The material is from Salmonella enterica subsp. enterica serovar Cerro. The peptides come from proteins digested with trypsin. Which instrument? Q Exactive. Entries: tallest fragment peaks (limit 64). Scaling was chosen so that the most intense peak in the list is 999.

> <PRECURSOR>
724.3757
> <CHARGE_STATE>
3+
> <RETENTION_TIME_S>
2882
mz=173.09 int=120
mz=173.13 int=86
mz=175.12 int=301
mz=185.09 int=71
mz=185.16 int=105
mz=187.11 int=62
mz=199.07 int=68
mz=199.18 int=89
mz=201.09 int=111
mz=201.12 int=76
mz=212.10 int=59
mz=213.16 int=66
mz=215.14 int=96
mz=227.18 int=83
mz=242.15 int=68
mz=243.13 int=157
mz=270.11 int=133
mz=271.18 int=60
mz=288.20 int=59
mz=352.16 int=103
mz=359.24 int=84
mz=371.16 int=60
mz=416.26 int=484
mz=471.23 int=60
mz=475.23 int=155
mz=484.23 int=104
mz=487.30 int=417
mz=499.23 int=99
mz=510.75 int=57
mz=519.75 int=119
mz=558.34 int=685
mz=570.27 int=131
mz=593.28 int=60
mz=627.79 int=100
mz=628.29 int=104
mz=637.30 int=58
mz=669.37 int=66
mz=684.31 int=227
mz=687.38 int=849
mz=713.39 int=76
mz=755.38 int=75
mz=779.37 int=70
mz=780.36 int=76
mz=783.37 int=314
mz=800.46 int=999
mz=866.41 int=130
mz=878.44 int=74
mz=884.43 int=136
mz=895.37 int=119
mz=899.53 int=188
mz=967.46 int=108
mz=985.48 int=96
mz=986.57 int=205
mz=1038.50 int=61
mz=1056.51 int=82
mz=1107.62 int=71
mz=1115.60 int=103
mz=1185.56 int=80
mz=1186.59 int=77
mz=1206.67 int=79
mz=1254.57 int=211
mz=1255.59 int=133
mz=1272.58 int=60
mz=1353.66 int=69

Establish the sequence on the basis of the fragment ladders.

The precursor m/z of 724.3757 at charge 3+ translates to a neutral mass of 2170.105 Da.

Stepping through the y ions from the C-terminus, beginning from water plus a proton (19.018):
y1 175.12: +156.10 = R
y2 288.20: +113.08 = L/I
y3 359.24: +71.04 = A
y4 416.26: +57.02 = G
y5 487.30: +71.04 = A
y6 558.34: +71.04 = A
y7 687.38: +129.04 = E
y8 800.46: +113.08 = L/I
y9 899.53: +99.07 = V
y10 986.57: +87.04 = S
y11 1115.60: +129.03 = E
Difference between MH+ and the last y ion: 1055.51 = an open gap

b ladder, read from the N-terminal end, beginning with a proton (1.007):
b ion 352.16: +351.15 = an open gap
b ion 499.23: +147.07 = F
b ion 570.27: +71.04 = A
b ion 684.31: +114.04 = N
b ion 783.37: +99.06 = V
b ion 884.43: +101.06 = T
b ion 985.48: +101.05 = T
b ion 1056.51: +71.03 = A
b ion 1185.56: +129.05 = E
b ion 1272.58: +87.02 = S

Reading, N- to C-terminus: <351.15>FANVTTAESVLEAAGALR (unresolved stretches are given as masses). L is written for L/I.

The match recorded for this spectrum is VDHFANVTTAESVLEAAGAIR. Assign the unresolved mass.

- VDH: calculated 351.154, observed 351.15
Peptide mass: 2170.102 Da (calculated).

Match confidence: 99%
Identified fragments:
m/z 173.09: internal TA
m/z 173.13: internal VT-CO
m/z 175.12: y1
m/z 185.16: internal VL-CO
m/z 187.11: a2
m/z 201.09: internal AE
m/z 201.12: internal VT
m/z 213.16: internal VL
m/z 215.14: internal LE-CO
m/z 242.15: internal GAI
m/z 243.13: internal LE
m/z 271.18: y2-NH3
m/z 288.20: y2
m/z 352.16: b3
m/z 359.24: y3
m/z 416.26: y4
m/z 471.23: a4
m/z 484.23: b9-H2O^2+
m/z 487.30: y5
m/z 499.23: b4
m/z 519.75: b10-H2O^2+
m/z 558.34: y6
m/z 570.27: b5
m/z 593.28: b11^2+
m/z 627.79: b12-H2O^2+
m/z 628.29: b12-NH3^2+
m/z 669.37: y7-H2O
m/z 684.31: b6
m/z 687.38: y7
m/z 783.37: b7
m/z 800.46: y8
m/z 866.41: b8-H2O
m/z 878.44: b17^2+
m/z 884.43: b8
m/z 899.53: y9
m/z 967.46: b9-H2O
m/z 985.48: b9
m/z 986.57: y10
m/z 1038.50: b10-H2O
m/z 1056.51: b10
m/z 1115.60: y11
m/z 1185.56: b11
m/z 1254.57: b12-H2O
m/z 1272.58: b12
m/z 1353.66: b13-H2O